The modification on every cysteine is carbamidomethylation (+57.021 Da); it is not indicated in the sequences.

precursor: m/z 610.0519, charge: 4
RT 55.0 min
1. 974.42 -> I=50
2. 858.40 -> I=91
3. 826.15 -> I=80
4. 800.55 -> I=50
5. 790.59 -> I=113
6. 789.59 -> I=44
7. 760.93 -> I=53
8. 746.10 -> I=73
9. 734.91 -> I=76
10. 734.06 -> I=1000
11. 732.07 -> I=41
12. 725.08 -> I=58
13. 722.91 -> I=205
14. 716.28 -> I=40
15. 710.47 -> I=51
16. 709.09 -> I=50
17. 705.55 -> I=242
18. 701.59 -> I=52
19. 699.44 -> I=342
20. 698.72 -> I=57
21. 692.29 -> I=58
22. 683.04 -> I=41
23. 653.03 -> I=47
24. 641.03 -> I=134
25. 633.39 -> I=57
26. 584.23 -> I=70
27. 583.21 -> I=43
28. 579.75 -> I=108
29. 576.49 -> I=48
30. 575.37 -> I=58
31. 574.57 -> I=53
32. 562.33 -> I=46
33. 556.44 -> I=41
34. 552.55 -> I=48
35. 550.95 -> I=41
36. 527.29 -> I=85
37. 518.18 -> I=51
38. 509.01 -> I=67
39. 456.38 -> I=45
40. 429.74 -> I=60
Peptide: TGLAPEFAALGESGSSSSKTSTHSK 0.90
Modifications: none
Formula: C102H165N29O40
Monoisotopic mass: 2436.1769 Da
Precursor error: +0.7 ppm
Bonds covered: 8 of 24
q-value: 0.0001
Measured neutral mass: 2436.178 Da
Labelled peaks:
641.03 y13++
705.55 y14++
734.06 y15++
790.59 y16++
527.29 y16+++
826.15 y17++
699.44 y21+++
722.91 y22+++
716.28 b7
858.40 b9
579.75 b12++

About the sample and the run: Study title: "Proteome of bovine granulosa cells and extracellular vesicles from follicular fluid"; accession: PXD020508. Taxonomy: Bos taurus. The proteins underwent trypsin digestion. Instrument for these spectra: LTQ Orbitrap Velos. Fragment m/z values are accurate only to about 0.5.